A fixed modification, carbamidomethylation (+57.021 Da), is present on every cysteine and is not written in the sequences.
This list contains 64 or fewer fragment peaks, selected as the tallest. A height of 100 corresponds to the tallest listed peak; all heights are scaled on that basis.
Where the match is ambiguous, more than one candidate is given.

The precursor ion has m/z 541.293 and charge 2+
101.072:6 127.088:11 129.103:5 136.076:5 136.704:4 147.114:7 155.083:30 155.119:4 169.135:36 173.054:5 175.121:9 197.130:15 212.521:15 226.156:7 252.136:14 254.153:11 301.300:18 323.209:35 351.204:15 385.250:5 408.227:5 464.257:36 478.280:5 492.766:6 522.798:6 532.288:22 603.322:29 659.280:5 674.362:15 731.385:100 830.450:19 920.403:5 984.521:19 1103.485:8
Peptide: PGPVGAAGATGAR
Estimated probability: 99%
Modified residues: none
Chemical formula: C45H76N16O15
Intensity explained: 79%
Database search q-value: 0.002
Source protein: Collagen alpha-2(I) chain (COL1A2, P08123)
Termini: one end was not made by the enzyme
Labelled peaks:
ion	m/z
a(2)	127.088
b(2)	155.083
internal PV-CO	169.135
y(1)	175.121
internal PV	197.130
b(3)	252.136
internal GPV	254.153
a(4)	323.209
b(4)	351.204
b(5)	408.227
y(11) 2+	464.257
y(12) 2+	492.766
y(6)	532.288
y(7)	603.322
y(8)	674.362
y(9)	731.385
y(10)	830.450
y(12)	984.521

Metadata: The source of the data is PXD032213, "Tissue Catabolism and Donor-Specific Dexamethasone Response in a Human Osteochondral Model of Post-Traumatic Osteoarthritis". The sample originates from Homo sapiens. Experimental condition: material: explant culture medium; clinical group: normal (Collins grade 0-1); treatment: no treatment; time: pooled medium days 3-21; medium: low-glucose phenol red-free DMEM. For digestion, trypsin was used. Instrument and fragmentation method: Q Exactive HF-X, HCD.